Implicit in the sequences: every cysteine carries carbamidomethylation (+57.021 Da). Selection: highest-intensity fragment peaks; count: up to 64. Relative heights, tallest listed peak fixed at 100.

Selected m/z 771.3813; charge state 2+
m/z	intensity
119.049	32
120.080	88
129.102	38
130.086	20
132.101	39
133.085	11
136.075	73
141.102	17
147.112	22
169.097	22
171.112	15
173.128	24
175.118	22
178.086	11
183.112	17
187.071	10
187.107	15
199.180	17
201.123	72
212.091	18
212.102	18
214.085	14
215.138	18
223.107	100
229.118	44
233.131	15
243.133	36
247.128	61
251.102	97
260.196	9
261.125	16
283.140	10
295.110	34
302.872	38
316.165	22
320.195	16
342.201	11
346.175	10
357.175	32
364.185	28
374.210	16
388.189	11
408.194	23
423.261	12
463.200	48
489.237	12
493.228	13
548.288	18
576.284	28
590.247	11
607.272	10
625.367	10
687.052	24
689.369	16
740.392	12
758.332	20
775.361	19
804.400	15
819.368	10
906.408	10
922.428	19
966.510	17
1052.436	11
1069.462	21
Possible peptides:
#1 SYLENPAFM[+15.9949]LLDL (prob. 99%)
Mods: oxidation on M9
Mass error: -0.2 ppm
Backbone bonds with an ion: 9 of 12
From protein: Lipoamide acyltransferase component of branched-chain alpha-keto acid dehydrogenase complex, mitochondrial (Dbt, P53395)
Location: 469-481
Organism: Mus musculus
Peptide ends: one end was not made by the enzyme
Order not shown by the fragments: S1-Y2, P6-A7
Fragment ions:
y1: 132.10
y2: 247.13
b2: 251.10
b3: 364.19
b4: 493.23
b5: 607.27
b7: 775.36
b8: 922.43
b9: 1069.46
y2-H2O: 229.12
y3-H2O: 342.20
b3-H2O: 346.18
b5-NH3: 590.25
b7-NH3: 758.33
b9-NH3: 1052.44
a2: 223.11
int. PA-CO: 141.10
int. PA: 169.10
int. NP: 212.10
int. LE-CO: 215.14
int. M[+15.9949]L-CO: 233.13
int. LE: 243.13
int. M[+15.9949]L: 261.13
int. NPA: 283.14
int. FM[+15.9949]: 295.11
int. PAF: 316.17
int. LEN: 357.18
int. M[+15.9949]LL: 374.21
int. FM[+15.9949]L: 408.19
int. PAFM[+15.9949]: 463.20
int. M[+15.9949]LLD: 489.24
int. PAFM[+15.9949]L: 576.28
int. PAFM[+15.9949]LL: 689.37
imm(F): 120.08
imm(Y): 136.08

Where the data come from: The material is from Mus musculus. Conditions of this sample: treatment: anti-DBT antibody pull-down. Cleavage enzyme: trypsin. Spectra were acquired by HCD fragmentation; the instrument was Q Exactive.